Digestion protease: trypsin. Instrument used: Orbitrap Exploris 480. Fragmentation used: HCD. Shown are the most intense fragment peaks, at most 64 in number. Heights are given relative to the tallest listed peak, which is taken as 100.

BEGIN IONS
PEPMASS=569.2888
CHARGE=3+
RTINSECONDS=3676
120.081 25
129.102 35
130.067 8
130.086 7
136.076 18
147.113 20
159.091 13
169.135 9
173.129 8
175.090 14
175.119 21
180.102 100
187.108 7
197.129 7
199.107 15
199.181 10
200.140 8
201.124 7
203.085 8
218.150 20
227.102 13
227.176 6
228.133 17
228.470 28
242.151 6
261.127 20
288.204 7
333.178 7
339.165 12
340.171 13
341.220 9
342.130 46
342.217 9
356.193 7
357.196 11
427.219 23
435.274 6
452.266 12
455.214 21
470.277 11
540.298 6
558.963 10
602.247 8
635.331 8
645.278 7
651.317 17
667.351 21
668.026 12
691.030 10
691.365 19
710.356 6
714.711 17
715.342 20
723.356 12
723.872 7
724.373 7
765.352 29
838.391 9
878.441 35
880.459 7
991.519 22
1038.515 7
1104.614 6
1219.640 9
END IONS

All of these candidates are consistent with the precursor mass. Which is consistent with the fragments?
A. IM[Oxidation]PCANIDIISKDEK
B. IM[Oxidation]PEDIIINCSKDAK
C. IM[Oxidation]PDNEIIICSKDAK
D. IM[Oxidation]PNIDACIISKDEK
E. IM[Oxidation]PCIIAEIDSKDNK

B; IM[Oxidation]PEDIIINCSKDAK.

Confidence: 99%
Peak labels: int(PED) = 342.13, y1-H2O = 129.10, y8 = 878.44, y7 = 765.35, y9 = 991.52, int(PEDI) = 455.21, b6 = 715.34, y2 = 218.15, y1 = 147.11, b2 = 261.13, y6 = 651.32, b3-H2O = 340.17, y13(2+) = 723.36, y11 = 1219.64, int(IIN) = 341.22, y2-H2O = 200.14, b5 = 602.25, y3 = 333.18, y1-NH3 = 130.09, y2-NH3 = 201.12, b2-CH4SO = 197.13, b9-NH3 = 1038.52, y10 = 1104.61